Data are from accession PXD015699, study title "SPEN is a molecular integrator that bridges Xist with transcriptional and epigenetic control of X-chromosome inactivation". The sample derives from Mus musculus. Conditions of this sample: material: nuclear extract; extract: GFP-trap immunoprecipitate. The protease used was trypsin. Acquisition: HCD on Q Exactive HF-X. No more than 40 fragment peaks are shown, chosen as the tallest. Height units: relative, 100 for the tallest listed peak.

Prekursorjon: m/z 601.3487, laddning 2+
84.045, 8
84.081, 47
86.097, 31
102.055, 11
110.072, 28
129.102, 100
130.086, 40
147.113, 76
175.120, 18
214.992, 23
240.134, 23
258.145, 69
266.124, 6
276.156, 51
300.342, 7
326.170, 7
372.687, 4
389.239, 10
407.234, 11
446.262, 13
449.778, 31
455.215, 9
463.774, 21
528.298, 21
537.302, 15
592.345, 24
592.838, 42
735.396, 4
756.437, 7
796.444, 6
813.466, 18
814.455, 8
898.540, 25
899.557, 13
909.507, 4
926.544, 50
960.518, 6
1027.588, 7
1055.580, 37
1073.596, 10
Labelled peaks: [(147.113, "y1"), (276.156, "y2"), (389.239, "y3"), (446.262, "y4"), (960.518, "y8"), (1073.596, "y9"), (537.302, "y9++"), (756.437, "b6"), (813.466, "b7"), (407.234, "b7++"), (926.544, "b8"), (463.774, "b8++"), (1055.580, "b9"), (528.298, "b9++"), (129.102, "y1-H2O"), (130.086, "y1-NH3"), (258.145, "y2-H2O"), (909.507, "b8-NH3"), (1027.588, "a9"), (592.345, "parent-H2O++"), (592.838, "parent-NH3++"), (84.045, "E-H2O immonium"), (84.081, "K-NH3 immonium"), (86.097, "L/I immonium"), (102.055, "E immonium")]
Best hit: KLRETQGIEK
How sure: 0.99
Modifications: none | Elemental formula: C51H92N16O17 | Share of listed intensity explained: 77% | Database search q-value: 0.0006